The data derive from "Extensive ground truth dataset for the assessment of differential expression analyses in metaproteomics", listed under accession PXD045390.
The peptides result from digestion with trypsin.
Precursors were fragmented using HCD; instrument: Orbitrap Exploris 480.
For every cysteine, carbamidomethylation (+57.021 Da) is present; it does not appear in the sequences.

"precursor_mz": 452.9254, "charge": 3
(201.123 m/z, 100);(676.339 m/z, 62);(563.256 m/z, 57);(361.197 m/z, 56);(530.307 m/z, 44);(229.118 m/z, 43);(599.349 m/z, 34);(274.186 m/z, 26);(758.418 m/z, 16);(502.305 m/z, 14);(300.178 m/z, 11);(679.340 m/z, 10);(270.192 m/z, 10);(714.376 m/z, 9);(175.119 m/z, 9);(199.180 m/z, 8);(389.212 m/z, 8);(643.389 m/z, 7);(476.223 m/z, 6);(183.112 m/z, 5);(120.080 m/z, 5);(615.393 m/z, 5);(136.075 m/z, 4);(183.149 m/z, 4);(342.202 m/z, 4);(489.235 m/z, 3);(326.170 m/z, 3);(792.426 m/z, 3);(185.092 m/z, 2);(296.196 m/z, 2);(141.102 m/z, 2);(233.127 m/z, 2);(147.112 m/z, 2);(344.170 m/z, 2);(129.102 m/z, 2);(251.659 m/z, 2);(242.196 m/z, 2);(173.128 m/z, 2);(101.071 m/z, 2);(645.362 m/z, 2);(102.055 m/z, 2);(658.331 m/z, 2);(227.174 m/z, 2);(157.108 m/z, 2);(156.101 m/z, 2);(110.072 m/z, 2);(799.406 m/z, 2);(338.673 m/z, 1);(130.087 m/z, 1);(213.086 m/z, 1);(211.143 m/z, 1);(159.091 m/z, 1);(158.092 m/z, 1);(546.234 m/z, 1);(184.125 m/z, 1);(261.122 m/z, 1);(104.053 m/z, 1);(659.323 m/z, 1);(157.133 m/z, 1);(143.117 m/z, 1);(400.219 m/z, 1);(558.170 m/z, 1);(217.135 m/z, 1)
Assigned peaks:
* 175.12 = y1
* 274.19 = y2
* 389.21 = y3
* 599.35 = y5
* 300.18 = y5++
* 714.38 = y6
* 270.19 = b2
* 184.13 = b3++
* 530.31 = b4
* 643.39 = b5
* 758.42 = b6
* 157.11 = y1-H2O
* 158.09 = y1-NH3
* 242.20 = a2
* 615.39 = a5
* 326.17 = internal IDP
* 489.24 = internal PYID
* 136.08 = Imm-Y
Peptide: RIPYIDPLDVR
Est. probability: 99%
Molecular formula: C62H101N17O17
Precursor error: -1.3 ppm
Intensity explained: 31%
Backbone bonds with an ion: 8 of 10
Residues whose order the peaks leave open: R1-I2, P7-L8